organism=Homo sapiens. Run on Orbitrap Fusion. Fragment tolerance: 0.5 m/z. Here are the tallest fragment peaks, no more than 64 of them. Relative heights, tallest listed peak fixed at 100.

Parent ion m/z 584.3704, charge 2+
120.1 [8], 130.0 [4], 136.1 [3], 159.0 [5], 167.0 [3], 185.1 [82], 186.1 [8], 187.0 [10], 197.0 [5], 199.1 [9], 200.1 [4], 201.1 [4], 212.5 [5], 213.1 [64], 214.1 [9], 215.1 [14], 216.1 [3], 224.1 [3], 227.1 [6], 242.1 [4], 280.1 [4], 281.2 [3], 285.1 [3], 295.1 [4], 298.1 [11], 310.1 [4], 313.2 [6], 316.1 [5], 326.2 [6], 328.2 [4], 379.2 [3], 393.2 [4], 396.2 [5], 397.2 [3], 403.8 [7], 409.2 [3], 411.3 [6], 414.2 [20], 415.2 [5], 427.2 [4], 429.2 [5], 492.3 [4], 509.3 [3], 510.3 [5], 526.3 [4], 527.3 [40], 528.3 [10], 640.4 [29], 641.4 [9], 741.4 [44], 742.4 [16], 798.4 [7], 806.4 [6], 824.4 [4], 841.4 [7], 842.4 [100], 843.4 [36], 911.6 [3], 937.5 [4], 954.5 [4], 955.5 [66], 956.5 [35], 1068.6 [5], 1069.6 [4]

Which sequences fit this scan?
- VLITTLITAGR(+10.01)	very high

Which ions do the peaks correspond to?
[(242.1, "y2 +GR(+10.01)"), (313.2, "y3 +A"), (414.2, "y4 +T"), (527.3, "y5 +I"), (640.4, "y6 +L"), (741.4, "y7 +T"), (842.4, "y8 +T"), (955.5, "y9 +I"), (1068.6, "y10 +L"), (213.1, "b2 +VL"), (326.2, "b3 +I"), (427.2, "b4 +T"), (167.0, "y1-H2O"), (224.1, "y2-H2O"), (295.1, "y3-H2O"), (396.2, "y4-H2O"), (509.3, "y5-H2O"), (824.4, "y8-H2O"), (937.5, "y9-H2O"), (409.2, "b4-H2O"), (298.1, "a3"), (185.1, "a2 or y1"), (415.2, "y4 iso1"), (742.4, "y7 iso1"), (843.4, "y8 iso1"), (956.5, "y9 iso1"), (1069.6, "y10 iso1")]

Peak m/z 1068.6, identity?
m/z 1068.6 is labelled y10, which refers to the last 10 residues (LITTLITAGR), charge 1+.

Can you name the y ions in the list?
y2, y3, y4, y5, y6, y7, y8, y9 and y10.